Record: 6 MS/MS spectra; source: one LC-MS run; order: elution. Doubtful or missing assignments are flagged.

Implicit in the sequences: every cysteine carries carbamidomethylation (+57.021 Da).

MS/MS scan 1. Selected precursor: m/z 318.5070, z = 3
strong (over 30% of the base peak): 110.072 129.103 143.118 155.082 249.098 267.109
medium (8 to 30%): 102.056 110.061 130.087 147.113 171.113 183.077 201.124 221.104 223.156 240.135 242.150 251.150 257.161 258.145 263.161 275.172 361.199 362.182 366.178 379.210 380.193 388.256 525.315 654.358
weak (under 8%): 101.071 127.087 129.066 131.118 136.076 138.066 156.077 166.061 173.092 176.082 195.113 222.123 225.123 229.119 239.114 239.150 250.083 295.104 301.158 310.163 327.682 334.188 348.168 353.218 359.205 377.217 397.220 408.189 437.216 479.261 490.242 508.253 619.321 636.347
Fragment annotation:
* 101.07 = imm Q
* 102.06 = a1
* 110.07 = imm H
* 129.10 = y1-H2O
* 130.09 = y1-NH3
* 147.11 = y1
* 173.09 = a2
* 183.08 = b2-H2O
* 257.16 = y2-H2O
* 258.15 = y2-NH3
* 263.16 = y4^2+
* 275.17 = y2
* 327.68 = y5^2+
* 348.17 = internal-VEH-H2O
* 362.18 = internal-EHL-H2O
* 366.18 = internal-VEH
* 377.22 = y6^2+
* 379.21 = internal-HLQ
* 380.19 = internal-EHL
* 388.26 = y3
* 437.22 = internal-AVEH
* 479.26 = internal-VEHL
* 508.25 = internal-EHLQ
* 525.32 = y4
* 636.35 = y5-H2O
* 654.36 = y5
Possible identities:
1. EAVEHLQK [99%]

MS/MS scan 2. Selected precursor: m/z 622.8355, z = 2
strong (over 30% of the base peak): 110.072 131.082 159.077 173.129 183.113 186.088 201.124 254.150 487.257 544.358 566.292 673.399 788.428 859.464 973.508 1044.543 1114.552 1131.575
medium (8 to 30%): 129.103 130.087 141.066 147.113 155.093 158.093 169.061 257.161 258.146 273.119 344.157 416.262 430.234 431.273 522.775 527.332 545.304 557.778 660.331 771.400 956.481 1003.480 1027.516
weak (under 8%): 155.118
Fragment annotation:
* 129.10 = y1-H2O
* 130.09 = y1-NH3
* 131.08 = internal-SA-CO
* 141.07 = internal-SA-H2O
* 147.11 = y1
* 158.09 = internal-AN-CO
* 159.08 = internal-SA
* 173.13 = a2
* 183.11 = b2-H2O
* 186.09 = internal-AN
* 201.12 = b2
* 254.15 = b3-H2O
* 257.16 = y2-H2O
* 258.15 = y2-NH3
* 273.12 = internal-SAN
* 344.16 = internal-SANA
* 430.23 = y7^2+
* 431.27 = y3
* 487.26 = y8^2+
* 522.78 = y9^2+
* 527.33 = y4-NH3
* 544.36 = y4
* 557.78 = y10-NH3^2+
* 566.29 = y10^2+
* 673.40 = y5
* 771.40 = y6-NH3
* 788.43 = y6
* 859.46 = y7
* 956.48 = y8-NH3
* 973.51 = y8
* 1027.52 = y9-NH3
* 1044.54 = y9
* 1114.55 = y10-NH3
* 1131.58 = y10
Possible identities:
1. ISANADELRQK [99%]

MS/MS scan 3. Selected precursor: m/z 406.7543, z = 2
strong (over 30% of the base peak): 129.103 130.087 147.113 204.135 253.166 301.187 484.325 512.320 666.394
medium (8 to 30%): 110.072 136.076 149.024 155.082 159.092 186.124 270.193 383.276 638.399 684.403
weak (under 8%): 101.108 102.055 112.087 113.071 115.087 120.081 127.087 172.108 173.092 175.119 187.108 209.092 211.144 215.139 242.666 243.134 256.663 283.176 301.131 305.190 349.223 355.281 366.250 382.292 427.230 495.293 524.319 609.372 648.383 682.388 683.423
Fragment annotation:
* 101.11 = imm K
* 102.06 = imm E
* 112.09 = imm R-NH3
* 127.09 = internal-PG-CO
* 129.10 = y1-H2O
* 130.09 = y1-NH3
* 147.11 = y1
* 155.08 = internal-PG
* 186.12 = y2-H2O
* 187.11 = y2-NH3
* 204.14 = y2
* 215.14 = internal-LE-CO
* 243.13 = internal-LE
* 253.17 = b2-NH3
* 256.66 = b4^2+
* 270.19 = b2
* 283.18 = y3-H2O
* 301.19 = y3
* 305.19 = b5^2+
* 355.28 = a3
* 366.25 = b3-NH3
* 383.28 = b3
* 484.33 = a4
* 495.29 = b4-NH3
* 512.32 = b4
* 609.37 = b5
* 638.40 = a6
* 648.38 = b6-H2O
* 666.39 = b6
* 682.39 = y6-NH3
Possible identities:
1. LRLEPGK [99%]

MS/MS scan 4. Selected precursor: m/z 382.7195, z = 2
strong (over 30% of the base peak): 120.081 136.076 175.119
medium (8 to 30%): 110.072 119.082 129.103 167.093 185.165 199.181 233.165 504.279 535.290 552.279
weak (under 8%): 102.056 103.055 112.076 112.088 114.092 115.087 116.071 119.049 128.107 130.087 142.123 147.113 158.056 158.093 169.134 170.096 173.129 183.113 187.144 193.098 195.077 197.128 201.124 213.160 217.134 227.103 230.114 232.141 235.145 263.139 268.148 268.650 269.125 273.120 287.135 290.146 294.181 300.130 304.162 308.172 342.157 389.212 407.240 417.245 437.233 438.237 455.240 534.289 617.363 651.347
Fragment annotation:
* 129.10 = y1-H2O
* 130.09 = y1-NH3
* 136.08 = imm Y
* 147.11 = y1
* 185.17 = a2
* 213.16 = b2
* 438.24 = y4
* 552.28 = y5
* 651.35 = y6
Possible identities:
1. IVNGAYK [70%]

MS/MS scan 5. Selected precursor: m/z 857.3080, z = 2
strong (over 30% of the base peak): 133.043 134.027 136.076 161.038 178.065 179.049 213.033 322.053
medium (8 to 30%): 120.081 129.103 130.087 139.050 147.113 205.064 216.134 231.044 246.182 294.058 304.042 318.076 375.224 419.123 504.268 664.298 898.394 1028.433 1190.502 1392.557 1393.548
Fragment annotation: no ion series assigned
Possible identities: no peptide assigned

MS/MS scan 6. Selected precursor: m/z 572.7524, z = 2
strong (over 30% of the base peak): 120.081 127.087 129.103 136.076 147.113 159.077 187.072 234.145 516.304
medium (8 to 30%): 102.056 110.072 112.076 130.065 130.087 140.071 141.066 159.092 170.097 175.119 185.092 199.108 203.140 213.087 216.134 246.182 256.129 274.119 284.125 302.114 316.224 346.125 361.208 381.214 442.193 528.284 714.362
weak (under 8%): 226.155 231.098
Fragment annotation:
* 102.06 = imm E
* 120.08 = imm F
* 129.10 = y1-H2O
* 130.09 = y1-NH3
* 147.11 = y1
* 159.08 = a2
* 159.09 = imm W
* 187.07 = b2
* 216.13 = y2-H2O
* 234.15 = y2
* 256.13 = y4-NH3^2+
* 274.12 = internal-DW-CO
* 302.11 = internal-DW
* 381.21 = y3
* 528.28 = y4
* 714.36 = y5
Possible identities:
1. DAEDWFFSK [98%]

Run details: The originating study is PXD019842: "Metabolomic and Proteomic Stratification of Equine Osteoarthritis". The sample comes from Equus caballus. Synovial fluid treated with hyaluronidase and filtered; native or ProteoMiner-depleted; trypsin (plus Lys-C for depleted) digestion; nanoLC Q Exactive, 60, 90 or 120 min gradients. Experimental condition: material: synovial fluid; extract: ProteoMiner depleted. The enzyme used for digestion was trypsin. MS used: Q Exactive.